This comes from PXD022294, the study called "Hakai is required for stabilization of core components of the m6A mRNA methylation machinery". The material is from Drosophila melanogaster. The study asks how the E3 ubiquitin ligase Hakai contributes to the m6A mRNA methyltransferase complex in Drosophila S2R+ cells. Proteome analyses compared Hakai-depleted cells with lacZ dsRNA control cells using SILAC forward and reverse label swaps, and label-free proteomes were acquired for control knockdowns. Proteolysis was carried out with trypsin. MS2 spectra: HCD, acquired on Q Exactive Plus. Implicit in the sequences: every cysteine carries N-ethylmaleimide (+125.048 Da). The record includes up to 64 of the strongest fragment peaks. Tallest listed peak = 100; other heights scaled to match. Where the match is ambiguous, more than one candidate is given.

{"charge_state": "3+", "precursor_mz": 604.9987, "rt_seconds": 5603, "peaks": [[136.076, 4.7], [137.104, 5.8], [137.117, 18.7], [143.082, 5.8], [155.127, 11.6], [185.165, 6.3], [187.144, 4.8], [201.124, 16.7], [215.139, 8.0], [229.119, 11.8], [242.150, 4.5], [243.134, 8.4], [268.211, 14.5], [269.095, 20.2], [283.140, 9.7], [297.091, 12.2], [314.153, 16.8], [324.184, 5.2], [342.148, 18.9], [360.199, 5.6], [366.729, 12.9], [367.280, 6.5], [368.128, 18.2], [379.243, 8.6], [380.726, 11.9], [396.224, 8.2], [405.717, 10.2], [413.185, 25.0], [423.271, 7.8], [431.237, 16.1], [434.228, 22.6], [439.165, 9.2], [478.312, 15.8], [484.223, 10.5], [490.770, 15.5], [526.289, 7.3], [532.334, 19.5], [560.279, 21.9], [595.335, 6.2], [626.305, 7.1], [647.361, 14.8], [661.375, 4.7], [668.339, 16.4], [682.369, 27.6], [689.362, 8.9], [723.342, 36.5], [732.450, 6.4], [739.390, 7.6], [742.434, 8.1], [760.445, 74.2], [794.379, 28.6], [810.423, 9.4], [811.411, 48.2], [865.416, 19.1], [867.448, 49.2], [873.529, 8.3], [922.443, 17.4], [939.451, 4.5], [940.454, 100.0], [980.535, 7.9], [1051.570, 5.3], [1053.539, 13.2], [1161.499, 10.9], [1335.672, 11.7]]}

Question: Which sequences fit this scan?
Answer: VEK[Label:13C(6)15N(2)]IPGGAIEESCVLK[Label:13C(6)15N(2)] (99%)

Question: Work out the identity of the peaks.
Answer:
137.117 y1-H2O
155.127 y1
201.124 a2
215.139 internal IE-CO
229.119 b2
242.150 internal GAI
243.134 internal IE
268.211 y2
283.140 internal PGGA
367.280 y3
379.243 internal EK[Label:13C(6)15N(2)]I
380.726 b8++
396.224 internal PGGAI
478.312 b4
595.335 y4
668.339 y12++
682.369 y5
732.450 a8
742.434 b8-H2O
760.445 b8
794.379 y6-NH3
811.411 y6
873.529 b9
922.443 y7-H2O
940.454 y7
1053.539 y8
1335.672 y12

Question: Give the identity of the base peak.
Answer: The peak at m/z 940.454 is assigned to y7, which represents the last 7 residues (EESCVLK), charge 1+.

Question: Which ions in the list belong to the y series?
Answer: y1, y2, y3, y4, y5, y6, y7, y8 and y12.

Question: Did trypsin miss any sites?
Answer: No missed sites.

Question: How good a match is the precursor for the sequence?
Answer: Error in ppm: +3.8 (calculated m/z 604.9964).